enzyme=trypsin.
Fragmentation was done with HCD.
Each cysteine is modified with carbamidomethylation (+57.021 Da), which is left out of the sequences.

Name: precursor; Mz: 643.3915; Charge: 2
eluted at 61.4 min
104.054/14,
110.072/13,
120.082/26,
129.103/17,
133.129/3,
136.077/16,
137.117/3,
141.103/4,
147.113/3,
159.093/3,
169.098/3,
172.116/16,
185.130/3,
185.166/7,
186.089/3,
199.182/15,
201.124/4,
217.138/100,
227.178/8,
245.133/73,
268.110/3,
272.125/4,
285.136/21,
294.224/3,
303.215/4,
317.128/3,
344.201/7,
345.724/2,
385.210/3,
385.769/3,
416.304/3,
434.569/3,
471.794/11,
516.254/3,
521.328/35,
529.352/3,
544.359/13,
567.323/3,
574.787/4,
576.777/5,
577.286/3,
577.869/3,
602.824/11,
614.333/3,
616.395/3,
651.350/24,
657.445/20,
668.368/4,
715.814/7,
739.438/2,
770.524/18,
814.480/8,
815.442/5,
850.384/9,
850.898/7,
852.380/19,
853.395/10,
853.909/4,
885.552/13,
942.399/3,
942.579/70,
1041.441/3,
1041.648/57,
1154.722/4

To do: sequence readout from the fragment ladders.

A precursor at m/z 643.3915 with charge 2+ means a neutral mass of 1284.768 Da.

y series, C-terminal end first, starting from the mass of water plus a proton (19.018):
y1 147.113: +128.095 = K
y2 303.215: +156.102 = R
y3 416.304: +113.089 = L/I
y4 544.359: +128.055 = Q
y5 657.445: +113.086 = L/I
y6 770.524: +113.079 = L/I
y7 885.552: +115.028 = D
y8 942.579: +57.027 = G
y9 1041.648: +99.069 = V
y10 1154.722: +113.074 = L/I
How far from the last y ion to MH+? 131.05 = M

b ladder from the N-terminus, baseline proton = 1.007:
b2 245.133: +244.126 = possibly F + P, or L/I + M
b3 344.201: +99.068 = V
b5 516.254: +172.053 = possibly D + G

Record: peptide MLVGDIIQIRK, matched; mass 1284.759 Da, calculated. The ladders do not distinguish L from I.

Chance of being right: 0.99
Assigned peaks: y1 147.113; y2 303.215; y3 416.304; y4 544.359; y5 657.445; y6 770.524; y6++ 385.769; y7 885.552; y8 942.579; y8++ 471.794; y9 1041.648; y9++ 521.328; y10 1154.722; y10++ 577.869; b2 245.133; b3 344.201; b5 516.254; y1-H2O 129.103; a2 217.138; II-CO internal 199.182; II internal 227.178; VGD internal 272.125; LVGD internal 385.210; imm(M) 104.054